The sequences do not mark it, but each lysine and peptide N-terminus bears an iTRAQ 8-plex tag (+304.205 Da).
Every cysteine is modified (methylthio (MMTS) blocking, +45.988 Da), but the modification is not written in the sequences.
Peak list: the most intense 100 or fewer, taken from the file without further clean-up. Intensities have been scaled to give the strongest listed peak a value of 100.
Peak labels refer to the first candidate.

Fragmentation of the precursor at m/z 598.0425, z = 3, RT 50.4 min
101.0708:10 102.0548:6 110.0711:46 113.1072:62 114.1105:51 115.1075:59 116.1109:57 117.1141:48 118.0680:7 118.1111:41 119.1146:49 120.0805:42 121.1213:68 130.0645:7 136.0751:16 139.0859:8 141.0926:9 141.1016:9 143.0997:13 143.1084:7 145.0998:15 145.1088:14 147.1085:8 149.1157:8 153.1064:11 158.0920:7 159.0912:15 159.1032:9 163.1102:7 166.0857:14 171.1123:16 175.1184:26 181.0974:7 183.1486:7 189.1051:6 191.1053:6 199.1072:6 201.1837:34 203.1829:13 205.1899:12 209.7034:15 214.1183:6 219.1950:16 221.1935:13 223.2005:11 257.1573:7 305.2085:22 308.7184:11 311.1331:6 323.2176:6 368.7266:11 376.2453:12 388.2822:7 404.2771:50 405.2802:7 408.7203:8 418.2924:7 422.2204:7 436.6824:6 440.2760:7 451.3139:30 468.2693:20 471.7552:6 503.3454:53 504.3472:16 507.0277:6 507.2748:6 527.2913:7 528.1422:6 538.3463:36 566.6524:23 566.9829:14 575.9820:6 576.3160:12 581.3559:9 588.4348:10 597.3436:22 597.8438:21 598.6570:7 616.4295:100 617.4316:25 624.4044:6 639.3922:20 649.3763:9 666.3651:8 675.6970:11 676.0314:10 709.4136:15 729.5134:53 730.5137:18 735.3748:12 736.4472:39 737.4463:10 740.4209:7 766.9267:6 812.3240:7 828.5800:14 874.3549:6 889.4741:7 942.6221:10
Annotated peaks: 451.3139 is y1 +K, 538.3463 is y2 +S, 639.3922 is y3 +T, 736.4472 is y4 +P, 368.7266 is y4 2+, 404.2771 is b1 +V, 503.3454 is b2 +V, 616.4295 is b3 +L, 729.5134 is b4 +I, 828.5800 is b5 +V, 942.6221 is b6 +N, 588.4348 is a3, 305.2085 is whole tag, 113.1072 is reporter ion, 114.1105 is reporter ion, 115.1075 is reporter ion, 116.1109 is reporter ion, 117.1141 is reporter ion, 118.1111 is reporter ion, 119.1146 is reporter ion, 121.1213 is reporter ion, 405.2802 is b1 M+1, 504.3472 is b2 M+1, 617.4316 is b3 M+1, 730.5137 is b4 M+1, 737.4463 is y4 M+1
Rank 1: VVLIVNNPTSK 0.99
Mods: only the fixed ones
Molecular formula: C67[13C]14H142N20[15N]2O22
Monoisotopic mass: 1791.1079 Da
Error: -1.3 ppm
Backbone bonds with an ion: 10 of 10
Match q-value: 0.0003
Order not shown by the fragments: none

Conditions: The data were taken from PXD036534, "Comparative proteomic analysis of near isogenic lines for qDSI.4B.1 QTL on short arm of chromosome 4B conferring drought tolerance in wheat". Species: Triticum aestivum. Flag leaf protein extracted in SDS buffer, chloroform/methanol precipitated, trypsin digested, reduced/alkylated (TCEP/MMTS), iTRAQ 8-plex labelled and pooled; high-pH C18 fractionation into 12 fractions; nanoLC C18 on Q Exactive HF, data-dependent MS/MS. Recorded for this sample: strain: near-isogenic line pair qDSI.4B.1-8; material: flag leaf; time: 7 days after anthesis; fraction: 8. Digestion was done with trypsin. The instrument used was Q Exactive HF.